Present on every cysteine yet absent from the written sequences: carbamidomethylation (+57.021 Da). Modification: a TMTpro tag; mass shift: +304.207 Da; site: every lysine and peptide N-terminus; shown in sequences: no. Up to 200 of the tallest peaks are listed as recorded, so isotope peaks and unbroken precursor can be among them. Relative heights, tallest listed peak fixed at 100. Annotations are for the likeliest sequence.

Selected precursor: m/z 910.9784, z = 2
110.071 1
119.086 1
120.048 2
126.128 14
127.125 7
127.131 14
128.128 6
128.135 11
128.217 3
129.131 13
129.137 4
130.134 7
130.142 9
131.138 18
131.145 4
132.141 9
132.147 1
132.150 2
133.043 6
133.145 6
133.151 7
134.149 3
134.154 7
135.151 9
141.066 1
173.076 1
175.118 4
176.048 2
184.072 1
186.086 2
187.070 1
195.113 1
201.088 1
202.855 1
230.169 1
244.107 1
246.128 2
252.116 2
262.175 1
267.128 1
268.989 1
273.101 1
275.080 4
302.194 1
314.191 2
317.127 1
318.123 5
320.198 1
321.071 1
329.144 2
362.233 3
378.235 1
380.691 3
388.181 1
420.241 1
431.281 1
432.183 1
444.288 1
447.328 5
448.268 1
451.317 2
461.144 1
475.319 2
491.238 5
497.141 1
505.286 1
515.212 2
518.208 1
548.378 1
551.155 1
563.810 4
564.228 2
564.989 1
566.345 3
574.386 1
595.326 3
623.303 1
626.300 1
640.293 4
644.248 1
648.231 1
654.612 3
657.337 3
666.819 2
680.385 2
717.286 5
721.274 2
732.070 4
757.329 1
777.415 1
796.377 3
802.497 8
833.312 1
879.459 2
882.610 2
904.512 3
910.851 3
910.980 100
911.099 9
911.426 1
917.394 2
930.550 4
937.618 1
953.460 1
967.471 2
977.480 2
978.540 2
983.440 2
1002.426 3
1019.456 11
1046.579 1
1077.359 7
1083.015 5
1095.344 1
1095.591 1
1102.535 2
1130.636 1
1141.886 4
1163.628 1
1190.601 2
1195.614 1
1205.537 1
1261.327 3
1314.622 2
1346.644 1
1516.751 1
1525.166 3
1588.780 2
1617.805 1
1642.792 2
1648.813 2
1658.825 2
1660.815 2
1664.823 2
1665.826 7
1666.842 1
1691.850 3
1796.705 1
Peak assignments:
126.128 → reporter
127.125 → reporter
127.131 → reporter
128.128 → reporter
128.135 → reporter
129.131 → reporter
129.137 → reporter
130.134 → reporter
130.142 → reporter
131.138 → reporter
131.145 → reporter
132.141 → reporter
132.147 → reporter
132.150 → reporter
133.043 → C(cam) immonium
133.145 → reporter
133.151 → reporter
134.149 → reporter
134.154 → reporter
135.151 → reporter
175.118 → y1
317.127 → int. GVC
318.123 → y2-NH3
329.144 → int. QAE
362.233 → b1
447.328 → a2
475.319 → b2
491.238 → y4
574.386 → b3
802.497 → b5
910.980 → parent++
930.550 → b6
1002.426 → y9-NH3
1019.456 → y9
1130.636 → b8
1346.644 → y12
Leading candidate: GLVLDQAEAEGVCR
P(correct): 99%
Other possibilities: none
Formula: C70[13C]7H130N20[15N]2O26S; Explained intensity: 62%; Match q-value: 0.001; Taxon: Homo sapiens; Cleavage: one end was not made by the enzyme; Order taken from the database: L4-D5, A7-E8, A9-E10, G11-C13

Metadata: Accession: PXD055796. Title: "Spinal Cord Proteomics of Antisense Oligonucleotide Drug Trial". Sample from Homo sapiens. enzyme=trypsin. Precursors were fragmented using HCD; instrument: Orbitrap Astral.